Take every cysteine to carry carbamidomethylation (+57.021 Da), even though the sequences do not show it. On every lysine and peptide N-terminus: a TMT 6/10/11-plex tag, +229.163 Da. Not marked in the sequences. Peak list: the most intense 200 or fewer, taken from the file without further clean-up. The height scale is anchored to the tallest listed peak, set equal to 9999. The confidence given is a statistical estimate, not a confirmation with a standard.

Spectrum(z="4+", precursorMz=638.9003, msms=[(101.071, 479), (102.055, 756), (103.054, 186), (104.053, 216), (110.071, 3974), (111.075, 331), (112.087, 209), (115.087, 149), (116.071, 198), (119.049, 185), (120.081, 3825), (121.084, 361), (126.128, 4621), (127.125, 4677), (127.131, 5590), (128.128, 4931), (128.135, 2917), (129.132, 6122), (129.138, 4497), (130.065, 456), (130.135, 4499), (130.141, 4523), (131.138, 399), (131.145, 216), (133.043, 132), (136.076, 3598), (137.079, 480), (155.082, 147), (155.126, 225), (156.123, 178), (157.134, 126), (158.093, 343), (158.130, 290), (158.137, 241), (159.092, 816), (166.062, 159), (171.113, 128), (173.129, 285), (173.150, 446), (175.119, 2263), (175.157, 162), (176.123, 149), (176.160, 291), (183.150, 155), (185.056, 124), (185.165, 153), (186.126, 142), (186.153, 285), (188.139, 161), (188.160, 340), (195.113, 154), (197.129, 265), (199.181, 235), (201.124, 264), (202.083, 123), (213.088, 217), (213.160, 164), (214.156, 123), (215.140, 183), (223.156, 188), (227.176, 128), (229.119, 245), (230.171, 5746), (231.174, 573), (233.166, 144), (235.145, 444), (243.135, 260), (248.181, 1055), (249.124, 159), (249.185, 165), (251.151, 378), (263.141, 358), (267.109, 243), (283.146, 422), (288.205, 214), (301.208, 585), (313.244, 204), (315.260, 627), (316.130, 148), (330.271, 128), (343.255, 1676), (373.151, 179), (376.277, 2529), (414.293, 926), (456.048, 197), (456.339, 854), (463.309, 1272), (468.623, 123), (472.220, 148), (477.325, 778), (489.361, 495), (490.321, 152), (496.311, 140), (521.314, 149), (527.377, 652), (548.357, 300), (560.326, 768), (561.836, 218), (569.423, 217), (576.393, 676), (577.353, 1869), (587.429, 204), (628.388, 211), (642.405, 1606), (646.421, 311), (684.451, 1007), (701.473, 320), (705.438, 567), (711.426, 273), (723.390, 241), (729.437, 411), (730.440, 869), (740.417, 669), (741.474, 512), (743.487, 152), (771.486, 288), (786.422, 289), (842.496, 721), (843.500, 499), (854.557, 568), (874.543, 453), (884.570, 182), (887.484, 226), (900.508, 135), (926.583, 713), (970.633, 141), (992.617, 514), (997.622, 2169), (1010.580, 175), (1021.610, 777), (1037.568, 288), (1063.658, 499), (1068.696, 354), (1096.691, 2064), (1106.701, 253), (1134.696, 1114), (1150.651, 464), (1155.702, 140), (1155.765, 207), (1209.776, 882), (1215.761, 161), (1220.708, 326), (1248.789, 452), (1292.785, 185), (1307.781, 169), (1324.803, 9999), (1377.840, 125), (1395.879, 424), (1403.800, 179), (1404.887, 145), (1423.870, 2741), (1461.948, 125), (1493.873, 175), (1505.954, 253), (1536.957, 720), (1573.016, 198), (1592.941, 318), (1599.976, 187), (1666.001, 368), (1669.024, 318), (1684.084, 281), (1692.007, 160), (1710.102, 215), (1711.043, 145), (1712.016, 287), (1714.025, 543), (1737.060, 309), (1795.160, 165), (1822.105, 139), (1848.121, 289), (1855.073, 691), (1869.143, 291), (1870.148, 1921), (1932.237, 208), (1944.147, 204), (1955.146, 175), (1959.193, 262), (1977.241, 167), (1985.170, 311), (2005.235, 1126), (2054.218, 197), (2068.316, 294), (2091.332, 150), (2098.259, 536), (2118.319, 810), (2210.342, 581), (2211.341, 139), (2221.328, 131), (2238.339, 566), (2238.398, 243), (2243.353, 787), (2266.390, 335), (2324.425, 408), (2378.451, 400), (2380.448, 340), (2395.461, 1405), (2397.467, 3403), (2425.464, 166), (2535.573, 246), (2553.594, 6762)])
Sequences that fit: {"LIIN(deam)SLYKNKEIFLR": 0.85}
Modifications: deamidation on N4
Formula: C112[13C]12H205N24[15N]3O29
Matched intensity: 44%
Bond coverage: 12 of 14
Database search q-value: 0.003
From protein: Endoplasmin (HSP90B1, P14625)
Protein positions: 88-102
Observed mass: 2551.572 Da
Order taken from the database: N9-E11
Labelled peaks: {"102.055": "Imm-E", "112.087": "Imm-R-17", "120.081": "Imm-F", "121.084": "Imm-F M+1", "126.128": "tag reporter", "127.125": "tag reporter", "127.131": "tag reporter", "128.128": "tag reporter", "128.135": "tag reporter", "129.132": "tag reporter", "129.138": "tag reporter", "130.135": "tag reporter", "130.141": "tag reporter", "131.138": "tag reporter", "131.145": "tag reporter", "136.076": "Imm-Y", "137.079": "Imm-Y M+1", "158.093": "y1-17", "175.119": "y1", "176.123": "y1 M+1", "230.171": "tag ion", "231.174": "tag ion M+1", "288.205": "y2", "315.260": "a1", "343.255": "b1", "456.339": "b2", "548.357": "y4", "569.423": "b3", "684.451": "b4", "743.487": "a5", "771.486": "b5", "884.570": "b6", "1404.887": "b8", "1505.954": "y8", "1669.024": "y9", "1869.143": "y11", "1977.241": "a11", "2005.235": "b11", "2118.319": "b12", "2210.342": "y14", "2211.341": "y14 M+1"}

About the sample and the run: Organism of origin: Homo sapiens. Conditions of this sample: strain: iPSC line with NKX2-1 GFP and SFTPC tdTomato reporters; material: iPSC-derived alveolar epithelial type 2 cells; genotype: doxycycline-inducible KRAS G12D in AAVS1; extract: whole proteome; tmt mix: doxycycline vs vehicle. Proteolysis was carried out with trypsin. Tandem mass spectra were obtained on Q Exactive HF-X. Charge deconvolution was applied to those fragments whose charge was readable.